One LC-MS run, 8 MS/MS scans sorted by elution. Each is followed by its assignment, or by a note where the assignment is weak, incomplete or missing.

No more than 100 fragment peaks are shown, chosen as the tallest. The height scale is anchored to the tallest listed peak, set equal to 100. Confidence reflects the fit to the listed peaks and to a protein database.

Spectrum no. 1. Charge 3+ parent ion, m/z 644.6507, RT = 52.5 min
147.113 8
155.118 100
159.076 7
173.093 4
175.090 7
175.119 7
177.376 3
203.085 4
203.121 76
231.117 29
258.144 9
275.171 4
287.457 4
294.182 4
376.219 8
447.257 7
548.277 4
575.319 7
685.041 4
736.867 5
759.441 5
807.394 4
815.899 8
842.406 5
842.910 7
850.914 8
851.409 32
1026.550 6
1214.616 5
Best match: VMAGTGSNSTHEAIQATQK with an M+1 precursor 75%; VMAGTGSN(deam)STHEAIQATQK 15%
The 1 Da shift has two readings: isotope or deamidation.
Fragment matches (best match): 203.121 [a2], 851.409 [y17++ iso1], 231.117 [b2], 258.144 [y2-NH3], 376.219 [y3], 850.914 [y17++], 147.113 [y1], 447.257 [y4], 575.319 [y5], 159.076 [GT internal], 842.910 [y17-NH3++ iso1], 175.090 [MA-CO internal], 842.406 [y17-NH3++], 759.441 [y7], 173.093 [AT internal], 275.171 [y2], 203.085 [MA internal]

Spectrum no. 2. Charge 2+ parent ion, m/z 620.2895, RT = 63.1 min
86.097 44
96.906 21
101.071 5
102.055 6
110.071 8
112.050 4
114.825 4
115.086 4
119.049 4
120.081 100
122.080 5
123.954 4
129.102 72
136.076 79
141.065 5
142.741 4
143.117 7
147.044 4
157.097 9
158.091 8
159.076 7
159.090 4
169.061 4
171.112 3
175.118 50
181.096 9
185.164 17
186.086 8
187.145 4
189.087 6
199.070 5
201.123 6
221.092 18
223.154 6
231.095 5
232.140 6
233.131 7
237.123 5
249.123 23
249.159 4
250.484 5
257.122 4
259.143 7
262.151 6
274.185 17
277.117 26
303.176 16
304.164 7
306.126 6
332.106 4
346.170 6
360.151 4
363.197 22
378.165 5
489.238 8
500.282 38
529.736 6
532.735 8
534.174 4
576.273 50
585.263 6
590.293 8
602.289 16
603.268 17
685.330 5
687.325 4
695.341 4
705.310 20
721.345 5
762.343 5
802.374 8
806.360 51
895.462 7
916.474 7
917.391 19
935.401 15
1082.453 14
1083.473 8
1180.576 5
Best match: GVFETESGEQR with an M+1 precursor 99%
Fragment matches: 120.081 [immonium F], 129.102 [a2], 806.360 [y7], 175.118 [y1], 576.273 [y5], 277.117 [FE internal], 249.123 [FE-CO internal], 705.310 [y6], 917.391 [y8-H2O], 303.176 [y2], 935.401 [y8], 157.097 [b2], 489.238 [y4], 158.091 [y1-NH3], 532.735 [y9-H2O++], 304.164 [b3], 102.055 [immonium E], 101.071 [immonium Q], 231.095 [ET internal], 378.165 [FET internal], 360.151 [FET-H2O internal]

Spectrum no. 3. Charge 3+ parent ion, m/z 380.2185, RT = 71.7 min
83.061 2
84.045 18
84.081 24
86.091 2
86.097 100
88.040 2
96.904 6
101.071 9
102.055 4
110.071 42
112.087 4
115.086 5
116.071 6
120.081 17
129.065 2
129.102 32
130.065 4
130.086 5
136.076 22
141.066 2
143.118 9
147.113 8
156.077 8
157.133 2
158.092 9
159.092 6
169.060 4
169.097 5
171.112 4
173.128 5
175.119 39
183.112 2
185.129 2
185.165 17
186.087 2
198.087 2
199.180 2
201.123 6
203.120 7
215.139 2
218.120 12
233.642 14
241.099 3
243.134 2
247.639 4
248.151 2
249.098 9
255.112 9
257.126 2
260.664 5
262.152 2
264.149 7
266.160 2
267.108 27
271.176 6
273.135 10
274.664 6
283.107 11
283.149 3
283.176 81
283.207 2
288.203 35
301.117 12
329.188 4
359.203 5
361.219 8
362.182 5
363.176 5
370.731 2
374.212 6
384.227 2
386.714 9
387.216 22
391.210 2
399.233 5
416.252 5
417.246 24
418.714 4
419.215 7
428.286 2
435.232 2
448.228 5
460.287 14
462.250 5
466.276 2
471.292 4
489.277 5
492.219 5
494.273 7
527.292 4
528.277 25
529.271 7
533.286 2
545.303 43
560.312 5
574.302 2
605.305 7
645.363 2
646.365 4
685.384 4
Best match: HKDLVQEIR with an M+1 precursor 99%
Fragment matches: 86.097 [immonium L/I], 545.303 [y4], 110.071 [immonium H], 175.119 [y1], 288.203 [y2], 528.277 [y4-NH3], 84.081 [immonium K-NH3], 417.246 [y3], 84.045 [immonium E-H2O], 101.071 [immonium Q], 158.092 [y1-NH3], 494.273 [b4], 264.149 [y4-H2O++], 271.176 [y2-NH3], 374.212 [precursor-NH3+++], 399.233 [y3-H2O], 363.176 [b3-H2O], 112.087 [immonium R-NH3], 102.055 [immonium E], 527.292 [y4-H2O], 247.639 [b4++], 266.160 [b2], 88.040 [immonium D], 466.276 [a4], 248.151 [b2-H2O]

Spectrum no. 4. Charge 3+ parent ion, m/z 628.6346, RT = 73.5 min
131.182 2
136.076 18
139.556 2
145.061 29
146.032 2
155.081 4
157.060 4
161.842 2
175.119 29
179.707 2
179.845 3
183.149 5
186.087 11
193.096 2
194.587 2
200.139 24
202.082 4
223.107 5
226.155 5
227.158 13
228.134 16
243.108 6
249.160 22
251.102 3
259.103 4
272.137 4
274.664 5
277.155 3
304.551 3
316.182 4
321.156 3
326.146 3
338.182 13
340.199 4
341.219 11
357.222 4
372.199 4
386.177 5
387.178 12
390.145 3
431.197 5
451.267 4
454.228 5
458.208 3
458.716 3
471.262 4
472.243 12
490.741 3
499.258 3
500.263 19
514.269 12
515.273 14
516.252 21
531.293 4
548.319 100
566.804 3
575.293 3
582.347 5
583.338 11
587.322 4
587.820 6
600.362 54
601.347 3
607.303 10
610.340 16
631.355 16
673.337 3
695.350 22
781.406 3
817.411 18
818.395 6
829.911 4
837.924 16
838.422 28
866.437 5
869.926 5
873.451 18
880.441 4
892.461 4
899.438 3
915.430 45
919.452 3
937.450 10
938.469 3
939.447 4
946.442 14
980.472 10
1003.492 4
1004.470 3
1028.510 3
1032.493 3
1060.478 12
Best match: SGGGTRPGFEGGQM(ox)PLYR with an M+1 precursor 99%
Fragment matches: 548.319 [y4], 175.119 [y1], 145.061 [b2], 838.422 [y16-CH4SO++ iso1], 695.350 [y5], 516.252 [b6], 136.076 [immonium Y], 837.924 [y16-CH4SO++], 631.355 [y5-CH4SO], 946.442 [b10], 338.182 [y2], 1060.478 [b12], 937.450 [y8], 243.108 [GGQ internal], 274.664 [y4++], 869.926 [y16++], 372.199 [GGTR internal], 451.267 [y3], 259.103 [b4], 531.293 [y4-NH3], 880.441 [y7], 202.082 [b3], 390.145 [GGQM(ox) internal], 321.156 [y2-NH3]

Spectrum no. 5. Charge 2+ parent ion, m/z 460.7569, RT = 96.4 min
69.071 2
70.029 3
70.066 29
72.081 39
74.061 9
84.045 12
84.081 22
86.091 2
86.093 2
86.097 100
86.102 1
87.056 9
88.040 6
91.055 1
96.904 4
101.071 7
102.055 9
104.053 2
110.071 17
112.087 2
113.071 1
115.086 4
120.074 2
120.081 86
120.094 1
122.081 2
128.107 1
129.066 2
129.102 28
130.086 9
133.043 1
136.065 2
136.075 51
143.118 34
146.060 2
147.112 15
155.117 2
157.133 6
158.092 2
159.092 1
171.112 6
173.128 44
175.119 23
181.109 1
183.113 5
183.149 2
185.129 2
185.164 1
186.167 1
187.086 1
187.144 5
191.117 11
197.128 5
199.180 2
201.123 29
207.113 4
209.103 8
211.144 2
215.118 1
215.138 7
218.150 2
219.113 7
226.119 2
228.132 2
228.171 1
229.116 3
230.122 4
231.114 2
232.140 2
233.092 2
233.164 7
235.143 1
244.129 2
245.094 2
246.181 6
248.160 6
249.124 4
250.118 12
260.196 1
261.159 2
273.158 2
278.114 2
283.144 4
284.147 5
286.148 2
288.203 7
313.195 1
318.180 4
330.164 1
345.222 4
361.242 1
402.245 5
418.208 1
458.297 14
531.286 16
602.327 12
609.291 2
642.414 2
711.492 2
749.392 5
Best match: GLFAEVQR with an M+1 precursor 55%; none of these 45%
Fragment matches: 86.097 [immonium L/I], 120.081 [immonium F], 72.081 [immonium V], 143.118 [a2], 175.119 [y1], 531.286 [y4], 84.045 [immonium E-H2O], 602.327 [y5], 102.055 [immonium E], 101.071 [immonium Q], 171.112 [b2], 402.245 [y3], 749.392 [y6], 318.180 [b3], 286.148 [y2-NH3], 158.092 [y1-NH3], 112.087 [immonium R-NH3]

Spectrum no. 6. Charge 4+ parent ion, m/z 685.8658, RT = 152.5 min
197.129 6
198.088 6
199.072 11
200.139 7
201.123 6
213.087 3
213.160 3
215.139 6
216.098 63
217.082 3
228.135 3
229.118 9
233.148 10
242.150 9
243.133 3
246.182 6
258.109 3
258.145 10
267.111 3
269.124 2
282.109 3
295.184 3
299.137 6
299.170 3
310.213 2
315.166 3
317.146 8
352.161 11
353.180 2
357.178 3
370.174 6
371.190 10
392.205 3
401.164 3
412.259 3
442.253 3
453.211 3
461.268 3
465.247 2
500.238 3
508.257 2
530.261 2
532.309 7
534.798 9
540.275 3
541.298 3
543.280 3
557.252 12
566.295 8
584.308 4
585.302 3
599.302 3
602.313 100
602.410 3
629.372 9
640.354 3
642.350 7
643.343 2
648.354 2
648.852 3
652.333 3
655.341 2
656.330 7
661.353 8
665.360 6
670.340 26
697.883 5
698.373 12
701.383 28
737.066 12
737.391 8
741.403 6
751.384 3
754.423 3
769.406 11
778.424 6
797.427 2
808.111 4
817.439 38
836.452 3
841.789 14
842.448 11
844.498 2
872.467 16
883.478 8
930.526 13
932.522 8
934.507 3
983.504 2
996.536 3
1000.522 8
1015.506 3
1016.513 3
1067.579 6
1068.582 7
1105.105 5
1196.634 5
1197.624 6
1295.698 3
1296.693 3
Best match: SQTNVSEKVQEIVVEHLGVEASQVK with an M+3 precursor 90%; SQTNVSEKVQ(deam)EIVVEHLGVEASQVK with an M+2 precursor 5%
The 1 Da shift has two readings: isotope or deamidation.
Fragment matches (best match): 216.098 [b2], 817.439 [y8], 930.526 [y9], 199.072 [b2-NH3], 371.190 [QEI internal], 258.145 [y5-NH3++], 932.522 [y17++], 317.146 [b3], 661.353 [y6], 1068.582 [y10 iso1], 532.309 [y5], 1067.579 [y10], 198.088 [b2-H2O], 299.137 [b3-H2O], 246.182 [y2], 1196.634 [y11], 697.883 [y13++], 1296.693 [y12 iso1], 754.423 [y14++], 315.166 [TNV internal], 1295.698 [y12], 648.852 [y12++ iso1], 357.178 [VQE internal], 461.268 [y4], 643.343 [y6-H2O], 530.261 [b5], 465.247 [VVEH internal], 353.180 [QEI-H2O internal], 648.354 [y12++]

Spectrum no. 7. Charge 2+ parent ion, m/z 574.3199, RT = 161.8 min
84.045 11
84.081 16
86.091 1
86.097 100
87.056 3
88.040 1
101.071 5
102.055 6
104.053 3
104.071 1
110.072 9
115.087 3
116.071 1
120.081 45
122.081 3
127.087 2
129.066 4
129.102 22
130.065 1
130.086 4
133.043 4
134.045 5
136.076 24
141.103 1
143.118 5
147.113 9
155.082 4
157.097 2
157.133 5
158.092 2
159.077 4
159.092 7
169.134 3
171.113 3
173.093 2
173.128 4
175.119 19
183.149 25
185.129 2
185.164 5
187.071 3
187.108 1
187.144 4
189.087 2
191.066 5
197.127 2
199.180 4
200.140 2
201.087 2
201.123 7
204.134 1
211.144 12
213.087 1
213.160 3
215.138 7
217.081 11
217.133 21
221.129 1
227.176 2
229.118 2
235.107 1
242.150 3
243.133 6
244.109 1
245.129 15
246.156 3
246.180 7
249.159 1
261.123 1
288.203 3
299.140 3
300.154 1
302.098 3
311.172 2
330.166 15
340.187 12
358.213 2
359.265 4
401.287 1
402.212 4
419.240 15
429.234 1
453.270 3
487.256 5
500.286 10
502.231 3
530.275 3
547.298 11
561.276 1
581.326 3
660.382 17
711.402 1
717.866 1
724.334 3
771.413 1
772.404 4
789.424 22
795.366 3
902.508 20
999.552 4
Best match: FPLEIQPFR with an M+1 precursor 99%
Fragment matches: 86.097 [immonium L/I], 120.081 [immonium F], 183.149 [PL-CO internal], 789.424 [y6], 217.133 [a2], 902.508 [y7], 175.119 [y1], 660.382 [y5], 419.240 [y3], 245.129 [b2], 211.144 [PL internal], 340.187 [PLE internal], 547.298 [y4], 84.045 [immonium E-H2O], 500.286 [y8++], 215.138 [LE-CO internal], 102.055 [immonium E], 243.133 [LE internal], 487.256 [b4], 101.071 [immonium Q], 772.404 [y6-NH3], 402.212 [y3-NH3], 242.150 [IQ internal], 530.275 [y4-NH3], 581.326 [PLEIQ internal], 453.270 [PLEI internal], 358.213 [b3], 158.092 [y1-NH3], 771.413 [y6-H2O]

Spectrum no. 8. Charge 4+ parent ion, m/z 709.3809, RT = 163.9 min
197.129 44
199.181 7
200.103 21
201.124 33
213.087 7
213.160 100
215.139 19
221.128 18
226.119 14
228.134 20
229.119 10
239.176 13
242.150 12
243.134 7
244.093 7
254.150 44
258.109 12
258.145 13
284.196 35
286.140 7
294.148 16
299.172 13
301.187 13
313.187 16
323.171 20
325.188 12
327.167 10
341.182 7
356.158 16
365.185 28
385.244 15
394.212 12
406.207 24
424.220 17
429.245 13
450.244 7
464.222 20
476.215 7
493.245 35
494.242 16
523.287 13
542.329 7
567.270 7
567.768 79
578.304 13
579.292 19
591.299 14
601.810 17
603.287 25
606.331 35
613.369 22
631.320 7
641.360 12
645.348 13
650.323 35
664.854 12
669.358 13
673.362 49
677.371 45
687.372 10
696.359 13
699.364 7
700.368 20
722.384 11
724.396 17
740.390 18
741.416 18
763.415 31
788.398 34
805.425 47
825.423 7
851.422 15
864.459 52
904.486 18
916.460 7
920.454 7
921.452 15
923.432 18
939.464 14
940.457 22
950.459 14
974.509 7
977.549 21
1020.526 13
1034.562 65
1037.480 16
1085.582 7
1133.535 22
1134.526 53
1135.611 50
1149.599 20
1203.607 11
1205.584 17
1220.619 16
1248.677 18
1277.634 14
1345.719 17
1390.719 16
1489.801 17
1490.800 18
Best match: VLN(deam)GLKETYNSLGVPVGSTVQAIQAM(ox)K 80%; VLNGLKETYN(deam)SLGVPVGSTVQAIQAM(ox)K 10%
Same sequence; the site is what is uncertain.
Fragment matches (best match): 213.160 [b2], 673.362 [y13++], 805.425 [y7], 677.371 [y6], 254.150 [GVP internal], 606.331 [y5], 493.245 [y4], 788.398 [y7-NH3], 365.185 [y3], 613.369 [y6-CH4SO], 1149.599 [y11], 904.486 [y8], 1490.800 [b14 iso1], 1248.677 [y12], 601.810 [b11-H2O++], 1489.801 [b14], 1345.719 [y13], 294.148 [y2], 1390.719 [b13], 313.187 [QAI internal], 1220.619 [b11], 258.145 [SLG internal], 299.172 [VQA internal], 301.187 [y3-CH4SO], 429.245 [y4-CH4SO], 664.854 [y13-NH3++], 641.360 [y13-CH4SO++], 1203.607 [b11-NH3], 476.215 [y4-NH3], 286.140 [LN(deam)G internal], 341.182 [PVGS internal], 542.329 [y5-CH4SO]

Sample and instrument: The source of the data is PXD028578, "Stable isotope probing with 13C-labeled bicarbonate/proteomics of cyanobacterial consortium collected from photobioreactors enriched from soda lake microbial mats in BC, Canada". The sample: organism: cyanobacterial consortium (Candidatus Phormidium alkaliphilum with heterotrophic bacteria); material: cell pellet; treatment: 13C-bicarbonate (2% 13C); setting: stirred photobioreactor, 16:8 h light:dark. Enzyme used for proteolysis: trypsin. The mass spectrometer used was Q Exactive, with HCD as the fragmentation method.